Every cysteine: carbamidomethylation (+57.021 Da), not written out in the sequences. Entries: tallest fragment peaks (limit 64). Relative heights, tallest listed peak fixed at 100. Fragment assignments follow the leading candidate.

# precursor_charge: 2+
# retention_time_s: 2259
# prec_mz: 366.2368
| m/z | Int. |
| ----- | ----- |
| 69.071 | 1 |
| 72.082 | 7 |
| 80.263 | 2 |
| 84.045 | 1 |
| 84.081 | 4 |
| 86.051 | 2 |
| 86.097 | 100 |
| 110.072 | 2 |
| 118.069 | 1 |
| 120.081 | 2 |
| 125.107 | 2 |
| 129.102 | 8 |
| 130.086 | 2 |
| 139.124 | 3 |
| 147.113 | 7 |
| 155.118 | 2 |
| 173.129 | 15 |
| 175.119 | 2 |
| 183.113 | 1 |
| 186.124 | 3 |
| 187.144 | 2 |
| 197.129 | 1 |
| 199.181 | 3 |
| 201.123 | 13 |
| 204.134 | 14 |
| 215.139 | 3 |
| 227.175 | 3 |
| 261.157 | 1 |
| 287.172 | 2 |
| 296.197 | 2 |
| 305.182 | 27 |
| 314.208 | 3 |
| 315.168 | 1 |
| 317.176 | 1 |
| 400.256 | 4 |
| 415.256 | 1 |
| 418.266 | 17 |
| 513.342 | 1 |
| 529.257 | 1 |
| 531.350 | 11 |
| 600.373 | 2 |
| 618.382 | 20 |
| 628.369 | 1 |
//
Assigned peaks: {"y1": 147.11, "y2": 204.13, "y3": 305.18, "y4": 418.27, "y5": 531.35, "y6": 618.38, "b2": 201.12, "b3": 314.21, "y1-18": 129.10, "y1-17": 130.09, "y2-18": 186.12, "y3-18": 287.17, "y4-18": 400.26, "y5-18": 513.34, "y6-18": 600.37, "b2-18": 183.11, "b3-18": 296.20, "a2": 173.13, "LT-28 internal": 187.14, "LT-18 internal": 197.13, "IL-28 internal": 199.18, "LT internal": 215.14, "IL internal": 227.18, "SILT internal": 415.26, "K-17 immonium": 84.08, "L/I immonium": 86.10}
Candidates, best first:
1. LSILTGK	very strong
Calculated mass: 730.4589 Da
Error: +0.2 ppm
Explained intensity: 90%
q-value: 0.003
Observed mass: 730.459 Da

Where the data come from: Sample conditions: organism: Treponema phagedenis; material: cell pellet. enzyme=trypsin. Spectra were acquired on Q Exactive.